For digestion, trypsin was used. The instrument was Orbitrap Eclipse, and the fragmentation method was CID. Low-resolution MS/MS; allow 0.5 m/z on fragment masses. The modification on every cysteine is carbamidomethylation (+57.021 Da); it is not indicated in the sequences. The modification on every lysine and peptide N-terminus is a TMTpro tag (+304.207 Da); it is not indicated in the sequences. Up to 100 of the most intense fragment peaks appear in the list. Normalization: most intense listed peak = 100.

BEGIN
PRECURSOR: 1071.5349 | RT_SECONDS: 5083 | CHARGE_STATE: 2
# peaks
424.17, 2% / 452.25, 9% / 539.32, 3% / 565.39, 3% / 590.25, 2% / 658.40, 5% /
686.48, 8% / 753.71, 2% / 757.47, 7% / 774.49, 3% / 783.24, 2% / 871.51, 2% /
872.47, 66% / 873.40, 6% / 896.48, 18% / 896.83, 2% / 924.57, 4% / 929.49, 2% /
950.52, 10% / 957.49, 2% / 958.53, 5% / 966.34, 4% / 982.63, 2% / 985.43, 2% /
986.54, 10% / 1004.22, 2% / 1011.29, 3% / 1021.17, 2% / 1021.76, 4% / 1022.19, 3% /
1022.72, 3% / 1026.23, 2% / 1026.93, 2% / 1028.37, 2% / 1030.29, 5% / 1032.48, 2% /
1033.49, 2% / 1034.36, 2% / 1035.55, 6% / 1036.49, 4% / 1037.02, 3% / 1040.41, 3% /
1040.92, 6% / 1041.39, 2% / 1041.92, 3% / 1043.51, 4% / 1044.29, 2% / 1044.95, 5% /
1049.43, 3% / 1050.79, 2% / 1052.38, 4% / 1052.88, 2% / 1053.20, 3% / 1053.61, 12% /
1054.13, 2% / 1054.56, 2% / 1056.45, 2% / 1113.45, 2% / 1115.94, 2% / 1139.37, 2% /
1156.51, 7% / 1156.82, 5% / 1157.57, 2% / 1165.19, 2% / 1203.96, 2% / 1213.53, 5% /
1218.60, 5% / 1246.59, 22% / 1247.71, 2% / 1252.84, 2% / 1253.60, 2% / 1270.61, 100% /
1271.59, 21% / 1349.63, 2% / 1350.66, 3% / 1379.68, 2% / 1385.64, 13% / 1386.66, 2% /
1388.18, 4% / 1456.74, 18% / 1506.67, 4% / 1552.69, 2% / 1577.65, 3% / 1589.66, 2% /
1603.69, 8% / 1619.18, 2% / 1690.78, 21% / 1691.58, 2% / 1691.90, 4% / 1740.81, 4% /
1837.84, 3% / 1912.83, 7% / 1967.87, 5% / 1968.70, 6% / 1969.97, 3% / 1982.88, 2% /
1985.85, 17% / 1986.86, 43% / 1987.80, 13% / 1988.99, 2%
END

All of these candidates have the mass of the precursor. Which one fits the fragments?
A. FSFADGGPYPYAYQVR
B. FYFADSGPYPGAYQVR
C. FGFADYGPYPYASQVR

A
Per candidate, the matched b and y ions number 21 for A, 9 for B and 4 for C.

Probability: 99%
Explained peaks: 565.39 is y4 | 896.48 is y7 | 1156.51 is y9 | 1213.53 is y10 | 1270.61 is y11 | 1385.64 is y12 | 1456.74 is y13 | 1603.69 is y14 | 1690.78 is y15 | 452.25 is b1 | 539.32 is b2 | 686.48 is b3 | 757.47 is b4 | 872.47 is b5 | 929.49 is b6 | 986.54 is b7 | 1246.59 is b9 | 1506.67 is b11 | 1577.65 is b12 | 1740.81 is b13 | 1967.87 is b15 | 658.40 is a3 | 958.53 is a7 | 1218.60 is a9 | 873.40 is b5 13C | 1247.71 is b9 13C | 1271.59 is y11 13C | 1386.66 is y12 13C | 1691.58 is y15 13C | 1968.70 is b15 13C